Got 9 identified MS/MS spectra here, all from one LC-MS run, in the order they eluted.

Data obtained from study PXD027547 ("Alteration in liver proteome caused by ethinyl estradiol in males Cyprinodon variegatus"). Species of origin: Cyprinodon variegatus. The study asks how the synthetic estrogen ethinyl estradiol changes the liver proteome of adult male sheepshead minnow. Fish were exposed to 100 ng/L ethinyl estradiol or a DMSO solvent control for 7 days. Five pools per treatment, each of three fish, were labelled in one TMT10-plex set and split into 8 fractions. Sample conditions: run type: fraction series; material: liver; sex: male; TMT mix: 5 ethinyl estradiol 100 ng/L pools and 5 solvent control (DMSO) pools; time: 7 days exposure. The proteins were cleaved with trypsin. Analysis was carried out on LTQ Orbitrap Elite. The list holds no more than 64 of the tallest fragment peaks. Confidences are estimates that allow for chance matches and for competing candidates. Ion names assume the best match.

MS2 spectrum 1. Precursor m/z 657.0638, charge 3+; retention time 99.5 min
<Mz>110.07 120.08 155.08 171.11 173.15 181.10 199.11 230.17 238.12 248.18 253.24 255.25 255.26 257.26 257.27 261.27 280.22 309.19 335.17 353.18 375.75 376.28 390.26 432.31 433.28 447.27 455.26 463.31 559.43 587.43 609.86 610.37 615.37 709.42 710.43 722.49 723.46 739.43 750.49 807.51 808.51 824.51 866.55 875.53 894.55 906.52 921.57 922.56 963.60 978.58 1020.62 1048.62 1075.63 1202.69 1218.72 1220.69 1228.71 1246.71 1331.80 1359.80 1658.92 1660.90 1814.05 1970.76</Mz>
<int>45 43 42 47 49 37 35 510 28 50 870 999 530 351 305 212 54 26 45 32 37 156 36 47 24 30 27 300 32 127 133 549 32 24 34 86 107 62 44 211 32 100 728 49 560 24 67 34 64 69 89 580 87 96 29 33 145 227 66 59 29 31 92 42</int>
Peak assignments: 376.28 y1 +K[TMT6plex]; 463.31 y2 +S; 610.37 y3 +F; 723.46 y4 +I; 824.51 y5 +T; 921.57 y6 +P; 978.58 y7 +G; 1075.63 y8 +P; 587.43 b1 +[TMT6plex]-K[TMT6plex]; 750.49 b2 +Y; 375.75 b2^2; 807.51 b3 +G; 894.55 b4 +S; 1048.62 b6 +PG; 1246.71 b8 +PT; 1359.80 b9 +I; 1228.71 b8-H2O; 559.43 a1; 722.49 a2; 866.55 a4; 1020.62 a6; 1218.72 a8; 1331.80 a9; 353.18 int PGPT; 120.08 immonium F; 230.17 tag ion
Match: [TMT6plex]-K[TMT6plex]YGSPGPTIFSK[TMT6plex]
Confidence: 0.99
Competing matches: none close
Elemental formula: C84[13C]12H152N17[15N]3O23 | Theoretical neutral mass: 1968.1653 Da | Precursor neutral mass: 1968.170 Da

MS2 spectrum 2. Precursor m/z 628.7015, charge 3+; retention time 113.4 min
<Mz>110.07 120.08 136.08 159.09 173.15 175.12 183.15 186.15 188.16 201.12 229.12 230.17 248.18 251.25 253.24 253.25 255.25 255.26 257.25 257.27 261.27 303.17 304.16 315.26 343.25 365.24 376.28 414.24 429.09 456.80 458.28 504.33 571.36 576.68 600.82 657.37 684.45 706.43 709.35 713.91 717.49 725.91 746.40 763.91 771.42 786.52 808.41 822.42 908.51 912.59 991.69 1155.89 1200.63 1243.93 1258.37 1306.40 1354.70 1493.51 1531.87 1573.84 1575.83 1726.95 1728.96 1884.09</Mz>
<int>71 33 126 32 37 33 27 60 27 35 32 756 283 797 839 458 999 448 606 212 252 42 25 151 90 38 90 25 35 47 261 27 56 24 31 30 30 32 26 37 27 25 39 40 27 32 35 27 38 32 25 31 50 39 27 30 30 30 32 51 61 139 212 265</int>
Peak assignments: 175.12 y1 +R; 1200.63 y8; 600.82 y8^2; 657.37 y9^2 +L; 713.91 y10^2 +I; 771.42 y11^2 +D; 343.25 b1 +[TMT6plex]-L; 458.28 b2 +D; 571.36 b3 +I; 684.45 b4 +L; 315.26 a1; 1884.09 precursor; 136.08 immonium Y; 230.17 tag ion
Match: [TMT6plex]-LDILK[TMT6plex]MATAYMR
Confidence: 0.90
Competing matches: none close
Elemental formula: C79[13C]8H148N18[15N]2O21S2 | Theoretical neutral mass: 1883.0778 Da | Precursor neutral mass: 1883.083 Da

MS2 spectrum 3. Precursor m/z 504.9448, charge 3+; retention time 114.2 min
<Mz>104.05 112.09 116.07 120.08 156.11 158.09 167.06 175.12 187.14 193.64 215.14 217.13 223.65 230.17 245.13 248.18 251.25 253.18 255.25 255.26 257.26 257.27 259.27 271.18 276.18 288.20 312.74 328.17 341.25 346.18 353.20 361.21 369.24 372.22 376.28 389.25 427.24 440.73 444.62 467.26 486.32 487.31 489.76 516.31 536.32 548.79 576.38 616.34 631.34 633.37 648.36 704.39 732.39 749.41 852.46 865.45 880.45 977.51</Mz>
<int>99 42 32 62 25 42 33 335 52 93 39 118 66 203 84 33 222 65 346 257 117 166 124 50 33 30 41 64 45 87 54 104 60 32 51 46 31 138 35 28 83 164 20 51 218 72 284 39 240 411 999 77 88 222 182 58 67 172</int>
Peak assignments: 175.12 y1 +R; 288.20 y2 +L; 389.25 y3 +T; 536.32 y4 +F; 633.37 y5 +P; 865.45 y7 +TM; 193.64 b1^2 +[TMT6plex]-R; 648.36 b3 +FD; 749.41 b4 +T; 880.45 b5 +M; 440.73 b5^2; 977.51 b6 +P; 158.09 y1-NH3; 271.18 y2-NH3; 372.22 y3-NH3; 616.34 y5-NH3; 516.31 b2-NH3; 631.34 b3-NH3; 732.39 b4-NH3; 852.46 a5; 187.14 int TL-CO; 215.14 int TL; 217.13 int PF-CO; 245.13 int PF; 328.17 int PFT-H2O; 346.18 int PFT; 104.05 immonium M; 112.09 immonium R-NH3; 120.08 immonium F; 230.17 tag ion
Match: [TMT6plex]-RFDTMPFTLR
Confidence: 0.99
Competing matches: none close
Elemental formula: C66[13C]4H110N17[15N]O17S | Theoretical neutral mass: 1511.8122 Da | Precursor neutral mass: 1511.813 Da

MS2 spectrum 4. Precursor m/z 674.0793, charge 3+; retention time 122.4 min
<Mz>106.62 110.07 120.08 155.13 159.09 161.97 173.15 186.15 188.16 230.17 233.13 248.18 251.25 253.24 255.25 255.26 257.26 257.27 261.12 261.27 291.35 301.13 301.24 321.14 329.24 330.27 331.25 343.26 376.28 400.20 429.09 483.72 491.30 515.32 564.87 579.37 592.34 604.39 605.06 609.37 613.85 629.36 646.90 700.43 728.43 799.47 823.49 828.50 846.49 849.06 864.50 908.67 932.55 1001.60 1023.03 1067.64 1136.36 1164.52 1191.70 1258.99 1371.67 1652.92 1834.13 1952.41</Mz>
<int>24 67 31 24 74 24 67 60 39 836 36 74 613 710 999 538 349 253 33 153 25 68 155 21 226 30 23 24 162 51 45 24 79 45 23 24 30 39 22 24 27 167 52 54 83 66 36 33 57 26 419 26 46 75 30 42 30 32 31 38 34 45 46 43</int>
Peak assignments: 376.28 y1 +K[TMT6plex]; 491.30 y2 +D; 604.39 y3 +I; 864.50 y5 +PY; 646.90 y7^2 +AK[TMT6plex]; 329.24 b1 +[TMT6plex]-V; 515.32 b2 +W; 629.36 b3 +N; 728.43 b4 +V; 799.47 b5 +A; 301.24 a1; 700.43 a4; 400.20 int WNV; 159.09 immonium W; 230.17 tag ion
Match: [TMT6plex]-VWNVAK[TMT6plex]PYIDK[TMT6plex]
Confidence: 0.99
Competing matches: none close
Elemental formula: C88[13C]12H157N18[15N]3O22 | Theoretical neutral mass: 2019.2126 Da | Precursor neutral mass: 2019.216 Da

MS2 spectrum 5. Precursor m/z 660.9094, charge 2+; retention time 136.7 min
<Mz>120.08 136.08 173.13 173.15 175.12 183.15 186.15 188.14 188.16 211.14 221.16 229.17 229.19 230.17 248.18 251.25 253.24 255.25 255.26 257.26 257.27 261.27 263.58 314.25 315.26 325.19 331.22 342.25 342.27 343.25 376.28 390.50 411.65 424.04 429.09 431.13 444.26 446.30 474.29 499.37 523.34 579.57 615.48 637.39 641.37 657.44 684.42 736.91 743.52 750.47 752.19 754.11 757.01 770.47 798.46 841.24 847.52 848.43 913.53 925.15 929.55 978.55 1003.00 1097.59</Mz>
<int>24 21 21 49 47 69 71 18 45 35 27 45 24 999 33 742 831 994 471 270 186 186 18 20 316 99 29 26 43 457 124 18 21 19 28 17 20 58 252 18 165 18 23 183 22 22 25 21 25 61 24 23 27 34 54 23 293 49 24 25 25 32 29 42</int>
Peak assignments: 376.28 y1 +K[TMT6plex]; 523.34 y2 +F; 637.39 y3 +N; 750.47 y4 +L; 847.52 y5 +P; 978.55 y6 +M; 343.25 b1 +[TMT6plex]-L; 474.29 b2 +M; 684.42 b4 +PL; 798.46 b5 +N; 315.26 a1; 446.30 a2; 325.19 int PLN; 120.08 immonium F; 230.17 tag ion
Match: [TMT6plex]-LMPLNFK[TMT6plex]
Confidence: 0.99
Competing matches: none close
Elemental formula: C57[13C]8H107N11[15N]2O13S | Theoretical neutral mass: 1319.8041 Da | Precursor neutral mass: 1319.804 Da

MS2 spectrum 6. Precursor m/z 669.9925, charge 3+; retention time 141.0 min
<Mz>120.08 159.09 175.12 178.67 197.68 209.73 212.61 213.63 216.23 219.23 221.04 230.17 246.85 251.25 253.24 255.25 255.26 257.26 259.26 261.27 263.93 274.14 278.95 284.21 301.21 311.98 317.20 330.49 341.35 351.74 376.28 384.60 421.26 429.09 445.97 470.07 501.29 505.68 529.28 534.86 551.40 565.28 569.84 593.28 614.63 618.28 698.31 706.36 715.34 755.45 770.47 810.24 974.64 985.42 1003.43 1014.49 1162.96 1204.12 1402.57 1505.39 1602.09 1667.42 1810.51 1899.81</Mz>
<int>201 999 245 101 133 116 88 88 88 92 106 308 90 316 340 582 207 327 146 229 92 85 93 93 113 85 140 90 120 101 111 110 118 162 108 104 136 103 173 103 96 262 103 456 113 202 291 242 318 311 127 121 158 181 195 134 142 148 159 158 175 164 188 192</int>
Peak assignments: 175.12 y1 +R; 618.28 y4 +PC[Carbamidomethyl]W; 715.34 y5 +P; 1003.43 y9; 593.28 b3 +[TMT6plex]-DM[Oxidation]T; 706.36 b4 +L; 698.31 y5-NH3; 985.42 y9-H2O; 529.28 b3-CH4SO; 755.45 b5-CH4SO; 317.20 a1; 565.28 a3; 159.09 immonium W; 230.17 tag ion
Match: [TMT6plex]-DM[Oxidation]TLLWGSGSPPC[Carbamidomethyl]WR
Confidence: 0.90
Competing matches: none close
Elemental formula: C86[13C]4H135N22[15N]O25S2 | Theoretical neutral mass: 2006.9545 Da | Precursor neutral mass: 2006.956 Da

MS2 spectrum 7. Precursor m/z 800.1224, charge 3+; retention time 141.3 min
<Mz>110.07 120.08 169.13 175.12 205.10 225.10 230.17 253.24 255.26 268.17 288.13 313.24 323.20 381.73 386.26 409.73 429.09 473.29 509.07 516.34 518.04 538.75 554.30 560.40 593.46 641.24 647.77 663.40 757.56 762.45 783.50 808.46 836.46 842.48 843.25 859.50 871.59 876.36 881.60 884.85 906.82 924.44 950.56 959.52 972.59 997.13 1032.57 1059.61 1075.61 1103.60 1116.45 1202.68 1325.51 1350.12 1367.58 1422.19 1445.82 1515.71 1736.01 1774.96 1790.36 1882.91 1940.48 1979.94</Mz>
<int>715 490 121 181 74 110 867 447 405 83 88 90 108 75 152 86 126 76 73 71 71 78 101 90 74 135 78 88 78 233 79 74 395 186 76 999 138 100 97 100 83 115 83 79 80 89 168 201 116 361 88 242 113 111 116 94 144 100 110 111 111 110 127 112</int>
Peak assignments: 175.12 y1 +R; 762.45 y6; 381.73 y6^2; 859.50 y7 +P; 972.59 y8 +I; 1059.61 y9 +S; 836.46 b5; 1032.57 b7 +PV; 1103.60 b8 +A; 1202.68 b9 +V; 842.48 y7-NH3; 409.73 b5-H2O^2; 808.46 a5; 1075.61 a8; 205.10 int FG; 225.10 int HS; 268.17 int PVA; 663.40 int FGTK[TMT6plex]; 110.07 immonium H; 120.08 immonium F; 230.17 tag ion
Match: [Acetyl]-MFGTK[TMT6plex]PVAVHSIPPYTLIR
Confidence: 0.99
Competing matches: none close
Elemental formula: C110[13C]4H181N26[15N]O27S | Theoretical neutral mass: 2397.3445 Da | Precursor neutral mass: 2397.345 Da

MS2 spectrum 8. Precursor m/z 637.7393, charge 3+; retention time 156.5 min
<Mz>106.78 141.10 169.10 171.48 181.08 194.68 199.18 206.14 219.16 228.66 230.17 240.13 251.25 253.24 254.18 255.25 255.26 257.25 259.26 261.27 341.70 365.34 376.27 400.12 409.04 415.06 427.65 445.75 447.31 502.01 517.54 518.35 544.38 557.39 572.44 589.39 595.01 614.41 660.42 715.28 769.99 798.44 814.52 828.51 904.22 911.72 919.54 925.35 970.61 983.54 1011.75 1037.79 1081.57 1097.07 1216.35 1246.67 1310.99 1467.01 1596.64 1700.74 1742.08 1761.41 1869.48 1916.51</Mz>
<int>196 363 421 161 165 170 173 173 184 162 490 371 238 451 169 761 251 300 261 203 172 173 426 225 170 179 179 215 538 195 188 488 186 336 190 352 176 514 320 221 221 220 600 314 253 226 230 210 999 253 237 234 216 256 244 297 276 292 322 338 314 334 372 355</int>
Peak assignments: 376.27 y1 +K[TMT6plex]; 447.31 y2 +A; 518.35 y3 +A; 589.39 y4 +A; 660.42 y5 +A; 828.51 y7 +PA; 557.39 b3 +[TMT6plex]-TLL; 614.41 b4 +G; 814.52 b6 +LS; 970.61 b8 +VG; 240.13 int PAA; 230.17 tag ion
Match: [TMT6plex]-TLLGLSVGLPAAAAAK[TMT6plex]
Confidence: 0.99
Competing matches: none close
Elemental formula: C82[13C]8H157N19[15N]2O23 | Theoretical neutral mass: 1910.1970 Da | Precursor neutral mass: 1910.196 Da

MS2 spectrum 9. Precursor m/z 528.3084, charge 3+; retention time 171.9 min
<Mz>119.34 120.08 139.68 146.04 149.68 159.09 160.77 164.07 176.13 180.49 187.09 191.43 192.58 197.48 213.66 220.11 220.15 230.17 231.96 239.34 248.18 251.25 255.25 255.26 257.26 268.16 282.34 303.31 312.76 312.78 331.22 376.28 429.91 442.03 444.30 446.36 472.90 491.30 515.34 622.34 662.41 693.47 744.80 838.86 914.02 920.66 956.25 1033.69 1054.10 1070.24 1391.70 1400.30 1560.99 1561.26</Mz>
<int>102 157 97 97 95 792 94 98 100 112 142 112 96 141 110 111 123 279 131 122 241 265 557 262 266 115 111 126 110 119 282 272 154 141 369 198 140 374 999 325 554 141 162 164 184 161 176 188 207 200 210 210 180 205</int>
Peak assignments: 376.28 y1 +K[TMT6plex]; 491.30 y2 +D; 622.34 y3 +M; 331.22 b1 +[TMT6plex]-T; 444.30 b2 +L; 515.34 b3 +A; 662.41 b4 +F; 120.08 immonium F; 159.09 immonium W; 230.17 tag ion
Match: [TMT6plex]-TLAFWLMDK[TMT6plex]
Confidence: 0.99
Competing matches: none close
Elemental formula: C70[13C]8H121N13[15N]2O17S | Theoretical neutral mass: 1581.8995 Da | Precursor neutral mass: 1581.903 Da